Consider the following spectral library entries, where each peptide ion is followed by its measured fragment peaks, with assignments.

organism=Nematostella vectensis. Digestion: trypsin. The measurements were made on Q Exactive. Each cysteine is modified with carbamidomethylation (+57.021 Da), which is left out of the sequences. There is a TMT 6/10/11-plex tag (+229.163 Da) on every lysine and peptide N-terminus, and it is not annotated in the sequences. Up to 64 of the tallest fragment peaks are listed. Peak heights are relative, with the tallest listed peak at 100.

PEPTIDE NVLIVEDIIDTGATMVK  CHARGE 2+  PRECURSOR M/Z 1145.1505
> 110.070;5
> 120.079;7
> 123.116;7
> 136.074;5
> 141.053;4
> 143.092;4
> 155.068;18
> 158.134;3
> 169.095;40
> 175.117;5
> 176.157;8
> 184.131;4
> 188.157;7
> 202.105;12
> 216.121;4
> 221.093;3
> 230.167;46 [cleaved tag]
> 271.306;3
> 273.208;4
> 301.203;3
> 316.214;5 [a(1)]
> 344.209;33 [b(1)]
> 354.128;17
> 354.307;100
> 376.271;43 [y(1)]
> 414.285;3
> 415.282;16 [a(2)]
> 443.276;48 [b(2)]
> 443.307;3
> 475.339;14 [y(2)]
> 485.280;3
> 528.364;4 [a(3)]
> 555.355;4
> 556.358;63 [b(3)]
> 563.334;3
> 567.357;4
> 600.377;3
> 606.376;14 [y(3)]
> 641.443;4 [a(4)]
> 669.441;51 [b(4)]
> 707.424;11 [y(4)]
> 740.514;3 [a(5)]
> 768.508;23 [b(5)]
> 778.456;5 [y(5)]
> 835.481;9 [y(6)]
> 897.549;11 [b(6)]
> 899.477;4
> 936.527;27 [y(7)]
> 1012.574;40 [b(7)]
> 1051.551;17 [y(8)]
> 1125.656;12 [b(8)]
> 1164.635;14 [y(9)]
> 1238.733;4 [b(9)]
> 1277.715;11 [y(10)]
> 1353.765;10 [b(10)]
> 1392.743;11 [y(11)]
> 1454.794;3
> 1503.762;3 [y(12)-H2O]
> 1521.790;14 [y(12)]
> 1620.851;15 [y(13)]
> 1733.936;11 [y(14)]
> 1846.996;5
> 2132.142;9
> 2271.248;6
Probability correct: 0.99

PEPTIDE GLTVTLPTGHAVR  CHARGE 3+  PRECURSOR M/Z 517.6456
> 110.071;8 [Imm-H]
> 116.070;2
> 167.092;2 [GH-CO internal]
> 171.112;11 [AV internal]
> 175.118;17 [y(1)]
> 181.096;2 [PT-H2O internal]
> 183.112;3
> 187.143;5
> 195.087;3 [GH internal]
> 199.107;4 [PT internal]
> 209.102;3 [HA internal]
> 230.169;4 [cleaved tag]
> 238.118;3
> 266.123;4 [GHA internal]
> 274.186;3 [y(2)]
> 287.190;5 [b(1)]
> 296.134;2 [TGH internal]
> 345.223;8 [y(3)]
> 365.192;5 [GHAV internal]
> 367.171;3 [TGHA internal]
> 372.279;6 [a(2)]
> 393.186;5 [PTGH internal]
> 400.274;17 [b(2)]
> 436.229;3
> 457.296;4
> 464.224;8 [PTGHA internal]
> 465.255;2 [y(4)-NH3]
> 466.237;2
> 473.327;4 [a(3)]
> 482.281;13 [y(4)]
> 483.311;11 [b(3)-H2O]
> 500.316;2
> 500.338;2
> 501.321;56 [b(3)]
> 535.296;2
> 539.303;28 [y(5)]
> 556.363;3
> 563.291;6 [PTGHAV internal]
> 572.394;9 [a(4)]
> 582.379;7 [b(4)-H2O]
> 599.385;2
> 600.389;47 [b(4)]
> 606.307;3
> 622.339;3 [y(6)-H2O]
> 632.322;3
> 640.350;34 [y(6)]
> 650.334;9
> 655.430;2
> 657.405;11
> 673.441;7 [a(5)]
> 675.365;3
> 677.370;2
> 683.425;45 [b(5)-H2O]
> 693.376;3
> 700.434;2
> 701.436;51 [b(5)]
> 719.391;8 [y(7)-H2O]
> 737.402;100 [y(7)]
> 768.515;2
> 786.525;3 [a(6)]
> 796.509;4 [b(6)-H2O]
> 814.519;5 [b(6)]
> 850.485;6 [y(8)]
> 951.531;4 [y(9)]
Probability correct: 0.99

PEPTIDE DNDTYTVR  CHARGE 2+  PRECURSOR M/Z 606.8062
> 110.071;4
> 112.087;10 [Imm-R-NH3]
> 115.087;6
> 116.070;8
> 136.075;39 [Imm-Y]
> 142.097;7
> 158.092;18 [y(1)-NH3]
> 158.135;14
> 173.128;12 [TV-CO internal]
> 175.118;100 [y(1)]
> 176.159;21
> 188.159;15
> 201.123;12 [TV internal]
> 230.169;79 [cleaved tag]
> 237.122;4 [TY-CO internal]
> 247.107;6 [TY-H2O internal]
> 248.180;4
> 257.160;16 [y(2)-NH3]
> 265.117;5 [TY internal]
> 273.211;7
> 274.186;8 [y(2)]
> 329.154;4
> 339.233;6
> 345.196;22 [b(1)]
> 358.207;7 [y(3)-NH3]
> 367.228;11
> 375.235;6 [y(3)]
> 376.274;11
> 459.238;9 [b(2)]
> 461.209;6
> 470.214;5
> 502.281;6
> 538.296;7 [y(4)]
> 574.265;65 [b(3)]
> 584.791;29
> 595.318;6
> 601.385;36
> 621.331;4 [y(5)-H2O]
> 626.307;16
> 631.285;4
> 639.343;62 [y(5)]
> 657.303;10 [b(4)-H2O]
> 675.312;42 [b(4)]
> 754.369;5 [y(6)]
> 810.378;14 [a(5)]
> 820.365;6 [b(5)-H2O]
> 830.461;10
> 838.374;30 [b(5)]
> 860.406;6
> 868.412;30 [y(7)]
> 895.393;11
> 911.424;7 [a(6)]
> 921.411;24 [b(6)-H2O]
> 939.422;27 [b(6)]
> 983.439;8
> 1011.449;6
> 1020.474;4 [b(7)-H2O]
> 1035.611;5
> 1037.452;12
> 1054.476;30
> 1055.473;70
> 1060.535;9
> 1192.742;12
> 1194.591;16
Probability correct: 0.99

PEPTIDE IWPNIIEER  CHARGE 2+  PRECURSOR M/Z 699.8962
> 102.054;4 [Imm-E]
> 104.052;5
> 110.070;28
> 112.086;7 [Imm-R-NH3]
> 115.086;4
> 116.069;5
> 120.079;29
> 136.074;10
> 143.080;3
> 158.090;11 [y(1)-NH3]
> 158.134;5
> 175.117;51 [y(1)]
> 176.158;15
> 188.158;8
> 197.126;4
> 212.100;10 [PN internal]
> 230.167;100 [cleaved tag]
> 235.105;4
> 248.178;7
> 269.121;4
> 304.158;35 [y(2)]
> 313.692;3
> 315.255;40 [a(1)]
> 315.272;3
> 325.184;14 [PNI internal]
> 343.250;58 [b(1)]
> 344.210;2
> 370.714;8
> 376.271;17
> 379.204;3
> 433.201;3 [y(3)]
> 472.291;6
> 473.324;4
> 483.265;3
> 485.337;3
> 501.333;8 [a(2)]
> 511.261;3 [WPNI internal]
> 529.327;27 [b(2)]
> 546.282;4 [y(4)]
> 556.608;3
> 567.310;3 [PNIIE internal]
> 570.375;4
> 583.362;4
> 583.816;3
> 597.810;3
> 659.367;3 [y(5)]
> 740.420;22 [b(4)]
> 756.380;5 [y(6)-NH3]
> 773.405;2 [y(6)]
> 825.509;11 [a(5)]
> 833.408;4
> 853.432;3 [y(7)-NH3]
> 853.503;19 [b(5)]
> 870.456;36 [y(7)]
> 966.583;8 [b(6)]
> 979.480;3
> 1039.504;5 [y(8)-NH3]
> 1056.536;40 [y(8)]
> 1095.627;7 [b(7)]
> 1169.619;13
> 1223.626;5
> 1224.654;3
> 1240.659;23
> 1241.651;63
Probability correct: 0.99

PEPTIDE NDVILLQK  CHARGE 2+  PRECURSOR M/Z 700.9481
> 101.071;4 [Imm-Q]
> 110.071;35
> 120.081;3
> 136.075;13
> 140.046;3
> 158.135;5
> 159.091;4
> 175.118;8
> 176.159;16
> 183.148;3
> 188.159;11
> 195.087;7
> 229.165;3
> 230.169;100 [cleaved tag]
> 247.196;3
> 248.113;4
> 313.243;3
> 316.217;6 [a(1)]
> 331.217;3
> 344.212;13 [b(1)]
> 359.211;8
> 376.274;41 [y(1)]
> 387.254;5
> 445.259;10
> 447.311;3
> 459.238;76 [b(2)]
> 472.294;4
> 487.306;5 [y(2)-NH3]
> 504.332;29 [y(2)]
> 530.312;5 [a(3)]
> 554.322;10
> 558.306;43 [b(3)]
> 568.399;3
> 582.317;16
> 617.416;32 [y(3)]
> 639.339;25
> 643.395;5 [a(4)]
> 650.332;3
> 671.390;47 [b(4)]
> 682.381;4
> 691.939;5 [precursor-H2O 2+]
> 692.432;16 [precursor-NH3 2+]
> 710.375;12
> 730.499;31 [y(4)]
> 732.377;3
> 756.478;4 [a(5)]
> 784.472;44 [b(5)]
> 811.423;3
> 839.418;10
> 843.583;22 [y(5)]
> 851.449;3
> 866.461;3
> 897.557;24 [b(6)]
> 942.651;20 [y(6)]
> 984.531;6
> 1025.616;10 [b(7)]
> 1057.677;7 [y(7)]
> 1102.695;5
> 1171.720;7
> 1179.622;8
> 1225.734;4
> 1242.757;13
> 1243.755;55
> 1336.745;21
Probability correct: 0.99